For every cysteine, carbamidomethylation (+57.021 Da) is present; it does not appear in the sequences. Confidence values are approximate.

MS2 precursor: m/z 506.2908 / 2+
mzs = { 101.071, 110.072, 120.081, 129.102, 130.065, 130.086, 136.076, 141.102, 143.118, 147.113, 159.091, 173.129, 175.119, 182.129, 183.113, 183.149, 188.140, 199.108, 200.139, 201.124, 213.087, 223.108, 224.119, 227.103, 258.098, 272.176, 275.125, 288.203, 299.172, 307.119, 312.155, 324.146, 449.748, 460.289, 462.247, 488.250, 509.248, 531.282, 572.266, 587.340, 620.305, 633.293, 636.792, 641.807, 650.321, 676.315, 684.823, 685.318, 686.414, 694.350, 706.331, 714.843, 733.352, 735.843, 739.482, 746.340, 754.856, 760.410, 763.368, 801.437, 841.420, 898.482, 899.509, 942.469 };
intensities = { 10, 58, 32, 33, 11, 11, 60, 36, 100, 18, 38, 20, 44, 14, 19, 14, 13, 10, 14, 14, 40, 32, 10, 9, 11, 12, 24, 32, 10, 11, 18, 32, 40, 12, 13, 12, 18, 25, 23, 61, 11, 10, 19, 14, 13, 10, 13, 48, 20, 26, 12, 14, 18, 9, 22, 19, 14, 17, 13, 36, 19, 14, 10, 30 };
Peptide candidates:
  LPDVPETLK	highly likely, 90%
Formula: C46H78N10O15 | Precursor error: +2.2 ppm | Matched intensity: 17% | Order taken from the database: P5-L8
Annotation: y1-H2O = 129.102 | y1-NH3 = 130.086 | y1 = 147.113 | a2 = 183.149 | y8^2+ = 449.748 | y5 = 587.340 | y6 = 686.414 | y7 = 801.437 | y8 = 898.482

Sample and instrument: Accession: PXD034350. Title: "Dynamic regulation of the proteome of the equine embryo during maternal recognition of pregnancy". Organism of origin: Equus caballus. The study examines how the proteome and transcriptome of the equine embryo change during maternal recognition of pregnancy. Embryos were collected by uterine flushing from mares on days 10 to 13 after ovulation, and proteins were compared mainly between small (≤5 mm) and large (≥7 mm) embryos. Recorded for this sample: material: embryo (conceptus). Digestion enzyme: trypsin. Instrument: Q Exactive HF, HCD.